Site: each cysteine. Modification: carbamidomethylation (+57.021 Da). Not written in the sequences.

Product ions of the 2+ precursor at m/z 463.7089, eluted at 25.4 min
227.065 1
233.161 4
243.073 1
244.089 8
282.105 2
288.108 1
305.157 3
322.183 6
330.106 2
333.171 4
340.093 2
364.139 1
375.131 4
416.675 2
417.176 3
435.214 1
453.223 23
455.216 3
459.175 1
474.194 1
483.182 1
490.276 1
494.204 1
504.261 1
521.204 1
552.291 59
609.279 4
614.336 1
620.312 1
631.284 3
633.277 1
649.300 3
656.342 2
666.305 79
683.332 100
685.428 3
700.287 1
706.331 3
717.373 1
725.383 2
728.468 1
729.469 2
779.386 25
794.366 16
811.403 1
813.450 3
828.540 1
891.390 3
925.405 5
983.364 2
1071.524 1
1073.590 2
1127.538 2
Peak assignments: y2 = 322.183 | y3 = 453.223 | y4 = 552.291 | y5 = 683.332 | y6 = 811.403 | b2 = 244.089 | b3 = 375.131 | b4 = 474.194 | y2-NH3 = 305.157 | y3-H2O = 435.214 | y5-NH3 = 666.305 | y6-NH3 = 794.366 | b2-NH3 = 227.065
Peptide: DQMVMFR
How sure: near certain
Next best: -
Mods: none | Theoretical neutral mass: 925.4150 Da | Cleavages seen: 5 of 6 | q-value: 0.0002 | Source protein: Eukaryotic translation initiation factor 3 subunit B (PRT1, A0A9W4XS54) | Observed mass: 925.403 Da | Residues whose order the peaks leave open: F6-R7

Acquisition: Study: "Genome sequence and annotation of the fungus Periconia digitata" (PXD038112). The sample material stems from Periconia digitata. The sample: strain: Y3 (CNCM I-4278); material: mycelium. Peptides were produced with trypsin as the protease. MS/MS acquired on timsTOF Pro.